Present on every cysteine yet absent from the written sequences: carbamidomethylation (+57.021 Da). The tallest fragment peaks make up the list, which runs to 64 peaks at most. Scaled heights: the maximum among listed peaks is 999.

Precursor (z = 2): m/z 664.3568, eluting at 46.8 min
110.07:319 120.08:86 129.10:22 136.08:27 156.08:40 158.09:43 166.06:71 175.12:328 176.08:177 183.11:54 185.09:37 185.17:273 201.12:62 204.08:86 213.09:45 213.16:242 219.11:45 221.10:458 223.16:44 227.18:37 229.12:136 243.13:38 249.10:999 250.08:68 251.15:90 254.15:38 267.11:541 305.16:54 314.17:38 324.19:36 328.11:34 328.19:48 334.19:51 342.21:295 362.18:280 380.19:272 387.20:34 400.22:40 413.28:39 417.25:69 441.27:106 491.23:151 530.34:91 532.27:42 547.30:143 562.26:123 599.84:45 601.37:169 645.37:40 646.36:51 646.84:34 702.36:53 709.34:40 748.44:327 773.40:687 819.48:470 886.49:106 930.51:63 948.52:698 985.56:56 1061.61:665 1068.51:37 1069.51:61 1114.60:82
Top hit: EHLEAFALLER, 0.99
PTMs: none
Molecular formula: C60H94N16O18
Intensity explained: 61%
Protein match: Tyrosine 3-monooxygenase (TH, P07101)
Location: 281-291
Neutral mass: 1326.699 Da
Assigned peaks: 175.12 y(1) | 417.25 y(3) | 530.34 y(4) | 601.37 y(5) | 748.44 y(6) | 819.48 y(7) | 948.52 y(8) | 1061.61 y(9) | 599.84 y(10)^2 | 267.11 b(2) | 380.19 b(3) | 158.09 y(1)-NH3 | 400.22 y(3)-NH3 | 930.51 y(8)-H2O | 249.10 b(2)-H2O | 362.18 b(3)-H2O | 491.23 b(4)-H2O | 562.26 b(5)-H2O | 709.34 b(6)-H2O | 219.11 internal-AF | 223.16 internal-HL-CO | 227.18 internal-LL | 243.13 internal-LE | 251.15 internal-HL | 314.17 internal-LEA | 110.07 H immonium | 120.08 F immonium

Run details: Taxonomy: Homo sapiens. The method of fragmentation was HCD.